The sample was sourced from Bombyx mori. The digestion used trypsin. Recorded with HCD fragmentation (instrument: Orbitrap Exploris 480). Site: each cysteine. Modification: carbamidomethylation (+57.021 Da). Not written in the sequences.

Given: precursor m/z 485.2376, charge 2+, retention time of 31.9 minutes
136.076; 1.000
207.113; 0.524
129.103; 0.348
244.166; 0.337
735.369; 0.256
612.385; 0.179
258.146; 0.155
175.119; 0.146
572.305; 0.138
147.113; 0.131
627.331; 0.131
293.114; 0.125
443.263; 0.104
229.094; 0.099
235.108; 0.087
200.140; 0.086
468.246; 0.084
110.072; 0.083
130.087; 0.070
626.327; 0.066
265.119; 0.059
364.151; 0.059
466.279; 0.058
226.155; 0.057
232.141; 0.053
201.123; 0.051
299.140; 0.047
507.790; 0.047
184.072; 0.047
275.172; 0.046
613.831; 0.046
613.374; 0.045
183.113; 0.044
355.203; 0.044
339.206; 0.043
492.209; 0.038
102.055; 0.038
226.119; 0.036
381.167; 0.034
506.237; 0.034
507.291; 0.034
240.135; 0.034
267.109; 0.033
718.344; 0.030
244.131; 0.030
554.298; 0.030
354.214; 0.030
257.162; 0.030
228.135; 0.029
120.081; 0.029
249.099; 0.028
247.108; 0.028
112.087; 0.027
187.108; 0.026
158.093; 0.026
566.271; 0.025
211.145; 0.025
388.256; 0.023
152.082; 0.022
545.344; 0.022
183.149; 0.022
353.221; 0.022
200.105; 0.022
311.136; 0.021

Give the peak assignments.
147.11: y1+, 244.17: y2+, 443.26: y4+, 572.31: y5+, 735.37: y6+, 235.11: b2+, 129.10: y1-H2O+, 130.09: y1-NH3+, 226.16: y2-H2O+, 354.21: y3-H2O+, 554.30: y5-H2O+, 718.34: y6-NH3+, 207.11: a2+, 200.11: AQ internal, 226.12: QP internal, 265.12: YE-CO internal, 293.11: YE internal, 364.15: YEA internal, 492.21: YEAQ internal, 102.06: imm(E), 136.08: imm(Y)

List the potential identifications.
AYYEAQPK, 0.99

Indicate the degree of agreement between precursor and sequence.
The error is +0.3 ppm, given a calculated m/z of 485.2374.

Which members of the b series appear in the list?
b2.

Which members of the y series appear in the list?
y1, y2, y4, y5 and y6.